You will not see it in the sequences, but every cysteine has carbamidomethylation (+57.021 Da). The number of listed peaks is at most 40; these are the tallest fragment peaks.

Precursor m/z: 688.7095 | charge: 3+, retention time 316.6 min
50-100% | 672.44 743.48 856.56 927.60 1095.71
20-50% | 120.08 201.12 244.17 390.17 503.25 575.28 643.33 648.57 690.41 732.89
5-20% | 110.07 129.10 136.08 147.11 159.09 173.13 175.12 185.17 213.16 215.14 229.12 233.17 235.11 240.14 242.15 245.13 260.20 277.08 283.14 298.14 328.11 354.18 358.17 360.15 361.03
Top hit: M[+15.9949]ELIYDSTPAALATVLLAR (near certain, 99%)
Monoisotopic mass: 2063.0973 Da
Matched intensity: 60%
Bond coverage: 9 of 18
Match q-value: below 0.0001
Precursor neutral mass: 2063.107 Da
Residues the ladder does not order: M1-E2, Y5-T8, P9-A10, T14-A18
Peak assignments:
y_7: 743.48
y_9: 927.60
y_6: 672.44
y_11: 1095.71
y_8: 856.56
b_4: 503.25
int TV: 201.12
b_3: 390.17
y_1: 175.12
imm. Y: 136.08
int PAA: 240.14
b_2: 277.08
int VL: 213.16
int VL-CO: 185.17
int TV-CO: 173.13

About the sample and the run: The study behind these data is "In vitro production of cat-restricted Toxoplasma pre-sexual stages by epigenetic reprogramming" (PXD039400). The study covers Homo sapiens and Toxoplasma gondii RH. Recorded for this sample: strain: RH AP2XII-1 mAID / AP2XI-2 mAID; material: infected human foreskin fibroblast cells; genotype: AP2XII-1 and AP2XI-2 conditional double knockdown (auxin-inducible degron); treatment: indole-3-acetic acid (AP2 depletion); time: 48 h; medium: DMEM with 10% fetal bovine serum. Proteolytic enzyme: trypsin. The experiment used Q Exactive HF as its mass spectrometer.